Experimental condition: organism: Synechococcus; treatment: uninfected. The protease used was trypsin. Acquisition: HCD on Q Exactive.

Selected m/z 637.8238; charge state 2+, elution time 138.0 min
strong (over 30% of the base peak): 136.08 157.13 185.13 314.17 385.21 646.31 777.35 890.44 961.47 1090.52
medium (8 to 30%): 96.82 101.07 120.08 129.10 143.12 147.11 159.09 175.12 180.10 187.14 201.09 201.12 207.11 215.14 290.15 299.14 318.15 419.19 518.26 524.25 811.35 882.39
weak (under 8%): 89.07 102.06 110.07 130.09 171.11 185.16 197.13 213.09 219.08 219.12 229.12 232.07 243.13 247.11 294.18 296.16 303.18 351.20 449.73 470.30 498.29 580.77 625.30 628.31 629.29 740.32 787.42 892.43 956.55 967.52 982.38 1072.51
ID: AIEALMQVEDR
Est. probability: 99%
Modifications: none | Chemical formula: C53H91N15O19S | Calculated monoisotopic mass: 1273.6336 Da | Precursor mass error: -0.5 ppm | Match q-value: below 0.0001 | Order not shown by the fragments: A1-I2
Interpreted peaks:
- a2+, 157.13
- y6+, 777.35
- b2+, 185.13
- y9+, 1090.52
- b4+, 385.21
- y8+, 961.47
- y7+, 890.44
- b3+, 314.17
- y5+, 646.31
- y1+, 175.12
- y4+, 518.26
- y3+, 419.19
- internal-VE-CO, 201.12
- y2+, 290.15
- internal-EA, 201.09
- internal-IE-CO, 215.14
- imm Q, 101.07
- b5+, 498.29
- imm E, 102.06
- b3-H2O+, 296.16
- internal-VE, 229.12
- y5-NH3+, 629.29
- internal-IE, 243.13
- y5-H2O+, 628.31
- a5+, 470.30
- y9-H2O+, 1072.51